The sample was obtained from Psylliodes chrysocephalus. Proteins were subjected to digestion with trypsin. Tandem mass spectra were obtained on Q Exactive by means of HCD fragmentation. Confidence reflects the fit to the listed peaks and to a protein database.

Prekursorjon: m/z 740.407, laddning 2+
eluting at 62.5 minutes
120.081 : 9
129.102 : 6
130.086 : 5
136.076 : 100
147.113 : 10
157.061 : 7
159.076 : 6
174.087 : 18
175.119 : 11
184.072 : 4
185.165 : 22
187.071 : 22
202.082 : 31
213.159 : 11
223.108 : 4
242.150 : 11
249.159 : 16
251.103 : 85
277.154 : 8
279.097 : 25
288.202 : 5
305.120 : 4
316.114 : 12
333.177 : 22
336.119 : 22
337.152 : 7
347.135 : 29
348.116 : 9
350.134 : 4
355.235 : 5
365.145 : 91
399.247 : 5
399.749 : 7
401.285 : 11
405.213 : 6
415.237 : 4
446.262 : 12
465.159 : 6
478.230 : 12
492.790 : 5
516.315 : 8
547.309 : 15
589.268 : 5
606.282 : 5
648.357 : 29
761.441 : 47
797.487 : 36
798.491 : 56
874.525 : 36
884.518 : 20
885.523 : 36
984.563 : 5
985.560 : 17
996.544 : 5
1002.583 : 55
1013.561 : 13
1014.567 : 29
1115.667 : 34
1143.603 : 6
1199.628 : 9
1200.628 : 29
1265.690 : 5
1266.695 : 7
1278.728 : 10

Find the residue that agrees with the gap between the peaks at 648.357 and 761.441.
The peaks are 113.084 apart, matching leucine or isoleucine (L/I) with residue mass 113.084.

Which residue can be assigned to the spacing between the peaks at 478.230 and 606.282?
The gap equals 128.052 and corresponds to glutamine (Q), which has a residue mass of 128.059.

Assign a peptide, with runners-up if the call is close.
NSYIQILTTIGEK
ID confidence: firm, 99%
Next best: none

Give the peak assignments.
129.102 = y1-H2O+, 130.086 = y1-NH3+, 136.076 = immonium Y, 147.113 = y1+, 159.076 = int. GE-CO, 174.087 = a2+, 184.072 = b2-H2O+, 187.071 = int. GE, 202.082 = b2+, 223.108 = int. SY-CO, 242.150 = int. IQ, 249.159 = int. YI-CO, 251.103 = int. SY, 277.154 = int. YI, 333.177 = y3+, 337.152 = a3+, 347.135 = b3-H2O+, 348.116 = b3-NH3+, 355.235 = int. IQI, 365.145 = b3+, 405.213 = int. YIQ, 446.262 = y4+, 478.230 = b4+, 492.790 = y9-H2O++, 547.309 = y5+, 589.268 = b5-NH3+, 606.282 = b5+, 648.357 = y6+, 761.441 = y7+, 874.525 = y8+, 985.560 = y9-NH3+, 1002.583 = y9+, 1115.667 = y10+, 1278.728 = y11+
Likely also present: DYGEESPALDILR, 2+, precursor 739.36. Ions: 175.119 = y1+, 279.097 = b2+, 288.202 = y2+, 336.119 = b3+, 401.285 = y3+, 465.159 = b4+, 516.315 = y4+, 797.487 = y7+, 884.518 = y8+, 1013.561 = y9+, 1199.628 = y11+